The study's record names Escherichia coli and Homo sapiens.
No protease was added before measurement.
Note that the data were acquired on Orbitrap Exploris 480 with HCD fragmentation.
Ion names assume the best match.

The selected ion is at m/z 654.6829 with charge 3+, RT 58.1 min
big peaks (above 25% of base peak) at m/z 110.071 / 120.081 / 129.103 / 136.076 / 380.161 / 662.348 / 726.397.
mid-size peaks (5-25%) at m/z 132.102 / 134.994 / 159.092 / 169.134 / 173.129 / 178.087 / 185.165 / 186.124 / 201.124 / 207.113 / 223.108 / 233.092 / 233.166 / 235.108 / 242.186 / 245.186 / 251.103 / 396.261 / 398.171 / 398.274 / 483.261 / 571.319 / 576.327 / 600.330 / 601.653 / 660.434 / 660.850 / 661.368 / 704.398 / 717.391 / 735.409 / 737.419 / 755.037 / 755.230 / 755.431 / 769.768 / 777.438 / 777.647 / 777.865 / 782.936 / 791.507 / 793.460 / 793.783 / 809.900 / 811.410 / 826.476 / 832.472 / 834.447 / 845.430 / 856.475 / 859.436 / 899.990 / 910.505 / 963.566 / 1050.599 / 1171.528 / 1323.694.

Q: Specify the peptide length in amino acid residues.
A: Its length is 17 residues.

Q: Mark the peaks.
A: y1 132.102, y2 245.186, y6 791.507, y6^2 396.261, y8 963.566, y9 1050.599, y10^2 576.327, y12 1323.694, y12^2 662.348, y13^2 726.397, y14^2 782.936, y15^2 856.475, y15^3 571.319, y16^2 899.990, y16^3 600.330, b2 251.103, b3 398.171, b7 811.410, b11 1171.528, b14^2 809.900, b15^2 859.436, y13-H2O^2 717.391, b2-H2O 233.092, b3-H2O 380.161, a2 223.108, internal KG 186.124, internal SF-CO 207.113, internal SF 235.108, internal IK 242.186, Imm-F 120.081, Imm-Y 136.076

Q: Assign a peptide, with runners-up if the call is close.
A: YSFIKGDTSGDYRKVLL
Reliability: confident, 99%